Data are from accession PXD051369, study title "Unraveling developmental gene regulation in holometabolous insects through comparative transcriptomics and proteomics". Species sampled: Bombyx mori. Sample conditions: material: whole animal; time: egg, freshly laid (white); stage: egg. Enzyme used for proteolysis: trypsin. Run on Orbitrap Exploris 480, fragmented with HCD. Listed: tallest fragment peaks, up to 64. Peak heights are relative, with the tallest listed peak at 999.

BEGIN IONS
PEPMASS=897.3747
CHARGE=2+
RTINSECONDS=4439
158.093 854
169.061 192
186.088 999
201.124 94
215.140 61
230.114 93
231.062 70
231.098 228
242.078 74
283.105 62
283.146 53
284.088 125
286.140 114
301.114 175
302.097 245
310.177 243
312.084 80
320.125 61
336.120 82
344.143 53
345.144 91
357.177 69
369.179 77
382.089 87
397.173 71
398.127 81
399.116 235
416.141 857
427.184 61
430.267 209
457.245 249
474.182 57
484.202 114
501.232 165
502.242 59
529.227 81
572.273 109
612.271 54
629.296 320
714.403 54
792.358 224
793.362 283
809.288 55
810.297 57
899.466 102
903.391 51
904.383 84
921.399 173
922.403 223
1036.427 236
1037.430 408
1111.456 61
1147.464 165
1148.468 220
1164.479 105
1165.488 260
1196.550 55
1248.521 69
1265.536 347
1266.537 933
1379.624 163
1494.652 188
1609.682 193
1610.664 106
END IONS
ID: NADDITQDEYGDFYK (90%)
Molecular formula: C78H108N18O31
Calculated monoisotopic mass: 1792.7428 Da
Share of listed intensity explained: 60%
Residues whose order the peaks leave open: N1-A2, Y14-K15
Assigned peaks:
158.09 → a(2)
169.06 → b(2)-NH3
186.09 → b(2)
215.14 → internal IT
230.11 → internal TQ
231.06 → internal DD
283.11 → b(3)-H2O
284.09 → b(3)-NH3
301.11 → b(3)
302.10 → internal ADD
310.18 → y(2)
320.13 → internal GDF
336.12 → internal YGD
344.14 → internal DDI
345.14 → internal TQD
398.13 → b(4)-H2O
399.12 → b(4)-NH3
416.14 → b(4)
457.25 → y(3)
474.18 → internal TQDE
501.23 → a(5)
529.23 → b(5)
572.27 → y(4)
629.30 → y(5)
792.36 → y(6)
903.39 → y(7)-H2O
921.40 → y(7)
1036.43 → y(8)
1147.46 → b(10)-H2O
1148.47 → b(10)-H2O iso1
1164.48 → y(9)
1265.54 → y(10)